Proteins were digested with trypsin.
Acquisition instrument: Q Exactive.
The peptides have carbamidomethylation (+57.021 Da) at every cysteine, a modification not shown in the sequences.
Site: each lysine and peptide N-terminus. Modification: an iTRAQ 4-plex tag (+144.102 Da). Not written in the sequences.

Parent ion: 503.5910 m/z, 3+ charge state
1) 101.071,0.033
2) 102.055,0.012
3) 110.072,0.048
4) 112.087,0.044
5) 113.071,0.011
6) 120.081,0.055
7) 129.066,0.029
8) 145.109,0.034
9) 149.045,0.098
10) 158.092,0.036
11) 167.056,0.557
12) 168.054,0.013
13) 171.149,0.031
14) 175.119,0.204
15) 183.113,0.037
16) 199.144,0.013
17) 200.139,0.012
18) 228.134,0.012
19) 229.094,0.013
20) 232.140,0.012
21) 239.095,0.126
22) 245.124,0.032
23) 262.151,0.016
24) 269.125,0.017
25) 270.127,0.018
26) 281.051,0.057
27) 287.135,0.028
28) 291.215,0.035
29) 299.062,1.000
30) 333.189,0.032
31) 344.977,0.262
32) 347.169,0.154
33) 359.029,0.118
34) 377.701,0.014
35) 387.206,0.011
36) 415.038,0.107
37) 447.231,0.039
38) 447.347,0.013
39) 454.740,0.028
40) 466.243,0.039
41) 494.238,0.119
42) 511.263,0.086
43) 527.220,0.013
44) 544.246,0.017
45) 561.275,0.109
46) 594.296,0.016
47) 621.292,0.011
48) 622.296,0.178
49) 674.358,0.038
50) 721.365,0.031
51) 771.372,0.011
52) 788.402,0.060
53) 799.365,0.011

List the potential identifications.
SDFQVNLNNASR [99%]

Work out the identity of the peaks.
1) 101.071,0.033 [immonium Q]
2) 102.055,0.012 [?]
3) 110.072,0.048 [?]
4) 112.087,0.044 [immonium R-NH3]
5) 113.071,0.011 [?]
6) 120.081,0.055 [immonium F]
7) 129.066,0.029 [?]
8) 145.109,0.034 [cleaved tag]
9) 149.045,0.098 [?]
10) 158.092,0.036 [y(1)-NH3]
11) 167.056,0.557 [?]
12) 168.054,0.013 [?]
13) 171.149,0.031 [?]
14) 175.119,0.204 [y(1)]
15) 183.113,0.037 [?]
16) 199.144,0.013 [?]
17) 200.139,0.012 [?]
18) 228.134,0.012 [?]
19) 229.094,0.013 [?]
20) 232.140,0.012 [b(1)]
21) 239.095,0.126 [?]
22) 245.124,0.032 [y(2)-NH3]
23) 262.151,0.016 [y(2)]
24) 269.125,0.017 [?]
25) 270.127,0.018 [?]
26) 281.051,0.057 [?]
27) 287.135,0.028 [?]
28) 291.215,0.035 [?]
29) 299.062,1.000 [?]
30) 333.189,0.032 [y(3)]
31) 344.977,0.262 [?]
32) 347.169,0.154 [b(2)]
33) 359.029,0.118 [?]
34) 377.701,0.014 [?]
35) 387.206,0.011 [?]
36) 415.038,0.107 [?]
37) 447.231,0.039 [y(4)]
38) 447.347,0.013 [?]
39) 454.740,0.028 [?]
40) 466.243,0.039 [a(3)]
41) 494.238,0.119 [b(3)]
42) 511.263,0.086 [?]
43) 527.220,0.013 [?]
44) 544.246,0.017 [y(5)-NH3]
45) 561.275,0.109 [y(5)]
46) 594.296,0.016 [?]
47) 621.292,0.011 [?]
48) 622.296,0.178 [b(4)]
49) 674.358,0.038 [y(6)]
50) 721.365,0.031 [b(5)]
51) 771.372,0.011 [y(7)-NH3]
52) 788.402,0.060 [y(7)]
53) 799.365,0.011 [?]

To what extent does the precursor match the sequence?
Theoretical m/z 503.5906; mass error +0.7 ppm.